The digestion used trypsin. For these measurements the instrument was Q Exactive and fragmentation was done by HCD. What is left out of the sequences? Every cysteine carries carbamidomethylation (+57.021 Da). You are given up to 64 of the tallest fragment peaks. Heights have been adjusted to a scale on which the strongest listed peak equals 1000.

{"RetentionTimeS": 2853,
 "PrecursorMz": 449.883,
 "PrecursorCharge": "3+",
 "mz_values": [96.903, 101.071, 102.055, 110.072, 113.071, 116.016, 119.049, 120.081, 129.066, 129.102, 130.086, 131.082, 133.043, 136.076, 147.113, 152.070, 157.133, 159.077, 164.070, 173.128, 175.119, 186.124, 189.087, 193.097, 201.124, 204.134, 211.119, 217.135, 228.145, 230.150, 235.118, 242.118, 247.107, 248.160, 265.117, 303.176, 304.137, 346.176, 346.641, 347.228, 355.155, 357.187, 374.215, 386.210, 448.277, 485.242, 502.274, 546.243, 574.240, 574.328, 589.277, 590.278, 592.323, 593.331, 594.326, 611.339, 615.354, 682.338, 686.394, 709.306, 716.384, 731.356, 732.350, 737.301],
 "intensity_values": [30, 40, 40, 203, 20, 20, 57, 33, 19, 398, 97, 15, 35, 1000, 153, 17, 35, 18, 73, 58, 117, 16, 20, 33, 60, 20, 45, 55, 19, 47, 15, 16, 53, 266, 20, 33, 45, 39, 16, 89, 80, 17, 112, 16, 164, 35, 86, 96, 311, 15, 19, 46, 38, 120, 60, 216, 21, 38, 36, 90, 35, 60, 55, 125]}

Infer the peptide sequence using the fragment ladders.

The uncharged mass of the precursor at m/z 449.883 (3+) is 1346.627 Da.

From the C-terminus, the y series, with water plus one proton (19.018) as its origin:
y1 147.113: +128.095 = K
y2 248.160: +101.047 = T
y3 347.228: +99.068 = V
y4 448.277: +101.049 = T
y5 611.339: +163.062 = Y
End of the y ladder to MH+: 736.30 = an unresolved gap

Stepping through the b ions from the N-terminus, beginning from a proton (1.007):
b2 228.145: +227.138 = maybe A + R, or L/I + N, or Q + V; order not shown
b3 357.187: +129.042 = E
b5 574.240: +217.053 = maybe C(+57.02) + G; order not shown
b6 737.301: +163.061 = Y

What the steps support is <gap 227.138>E<gap 217.053>YYTVTK; they leave the rest open.

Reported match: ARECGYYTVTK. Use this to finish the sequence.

227.138 = AR (calculated 227.138)
217.053 = C[+57.0215]G (calculated 217.052)
Its calculated mass is 1346.629 Da, and the precursor gives 1346.627.

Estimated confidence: 0.99
Ion assignments:
147.113 → y1
248.160 → y2
347.228 → y3
448.277 → y4
611.339 → y5
228.145 → b2
357.187 → b3
574.240 → b5
737.301 → b6
129.102 → y1-18
130.086 → y1-17
230.150 → y2-18
593.331 → y5-18
211.119 → b2-17
546.243 → a5
709.306 → a6
173.128 → internal-TV-28
201.124 → internal-TV
247.107 → internal-YT-18
265.117 → internal-YT
102.055 → immonium E
133.043 → immonium C(cam)
136.076 → immonium Y